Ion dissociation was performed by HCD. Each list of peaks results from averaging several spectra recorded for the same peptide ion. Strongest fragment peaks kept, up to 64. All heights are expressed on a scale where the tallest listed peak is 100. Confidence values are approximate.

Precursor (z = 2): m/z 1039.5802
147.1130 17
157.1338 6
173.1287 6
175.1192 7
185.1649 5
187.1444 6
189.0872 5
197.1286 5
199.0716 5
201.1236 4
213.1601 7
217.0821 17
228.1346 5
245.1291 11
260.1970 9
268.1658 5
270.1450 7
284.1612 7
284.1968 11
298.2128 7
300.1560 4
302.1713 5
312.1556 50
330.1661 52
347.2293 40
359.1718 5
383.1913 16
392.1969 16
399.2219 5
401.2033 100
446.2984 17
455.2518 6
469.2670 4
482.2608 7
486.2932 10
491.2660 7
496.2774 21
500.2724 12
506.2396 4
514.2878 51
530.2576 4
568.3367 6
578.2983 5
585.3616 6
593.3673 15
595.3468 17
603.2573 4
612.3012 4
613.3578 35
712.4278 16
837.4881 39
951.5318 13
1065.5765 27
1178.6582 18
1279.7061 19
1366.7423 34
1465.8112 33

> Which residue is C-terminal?
Lysine [K].

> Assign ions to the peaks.
147.1130	y1 +K
260.1970	y2 +L
347.2293	y3 +S
446.2984	y4 +V
593.3673	y5 +F
837.4881	y7 +PF
951.5318	y8 +N
1065.5765	y9 +N
1178.6582	y10 +L
1279.7061	y11 +T
1366.7423	y12 +S
1465.8112	y13 +V
217.0821	b2 +DT
330.1661	b3 +I
401.2033	b4 +A
514.2878	b5 +L
613.3578	b6 +V
712.4278	b7 +V
199.0716	b2-18
312.1556	b3-18
383.1913	b4-18
496.2774	b5-18
595.3468	b6-18
189.0872	a2
302.1713	a3
486.2932	a5
585.3616	a6
173.1287	int(SL-28)
185.1649	int(LV-28)
201.1236	int(SL)
213.1601	int(LV)
228.1346	int(LN)
245.1291	int(PF)
284.1968	int(ALV)
298.2128	int(IAL)
359.1718	int(NPF)
392.1969	int(PFF)
491.2660	int(PFFV)
506.2396	int(NPFF)
578.2983	int(PFFVS)

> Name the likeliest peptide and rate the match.
* DTIALVVSTLNNPFFVSLK 99%